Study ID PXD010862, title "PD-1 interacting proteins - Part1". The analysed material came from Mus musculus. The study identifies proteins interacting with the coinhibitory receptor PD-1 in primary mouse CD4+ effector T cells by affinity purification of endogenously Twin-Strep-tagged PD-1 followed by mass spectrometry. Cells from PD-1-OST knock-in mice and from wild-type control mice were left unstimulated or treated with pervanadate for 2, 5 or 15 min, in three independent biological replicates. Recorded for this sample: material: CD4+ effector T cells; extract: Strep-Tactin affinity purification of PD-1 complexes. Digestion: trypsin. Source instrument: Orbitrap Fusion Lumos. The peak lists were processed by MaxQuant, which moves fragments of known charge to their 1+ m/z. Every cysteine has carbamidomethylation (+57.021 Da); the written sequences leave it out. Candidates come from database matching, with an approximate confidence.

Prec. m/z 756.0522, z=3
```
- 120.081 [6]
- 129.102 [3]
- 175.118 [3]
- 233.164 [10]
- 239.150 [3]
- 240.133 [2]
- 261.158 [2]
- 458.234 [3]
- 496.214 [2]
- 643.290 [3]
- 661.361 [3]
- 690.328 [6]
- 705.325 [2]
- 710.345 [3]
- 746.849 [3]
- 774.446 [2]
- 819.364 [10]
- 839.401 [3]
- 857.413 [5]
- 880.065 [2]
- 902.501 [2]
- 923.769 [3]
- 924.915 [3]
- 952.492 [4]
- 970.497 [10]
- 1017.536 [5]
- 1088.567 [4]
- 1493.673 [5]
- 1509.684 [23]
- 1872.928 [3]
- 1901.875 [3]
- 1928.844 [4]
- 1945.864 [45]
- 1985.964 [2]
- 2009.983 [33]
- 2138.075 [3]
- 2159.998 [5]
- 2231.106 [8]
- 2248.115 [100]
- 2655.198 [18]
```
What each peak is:
- b2-H2O 2+, 120.081
- y1, 175.118
- b2-H2O, 239.150
- b2-NH3, 240.133
- y5, 661.361
- b6-H2O, 690.328
- b13 2+, 746.849
- y6, 774.446
- y7, 902.501
- y8, 1017.536
- y9, 1088.567
- y16, 1872.928
- y17, 2009.983
- y18, 2138.075
Potential peptides:
1. QKHS[Formyl]QAVEELADQLEQTKR, probability 0.85
2. other, probability 0.15
Elemental formula: C94H156N30O35
Calculated monoisotopic mass: 2265.1349 Da
Error: -0.1 ppm
Explained intensity: 22%
Bonds covered: 9 of 18
Organism: Mus musculus
Measured neutral mass: 2265.135 Da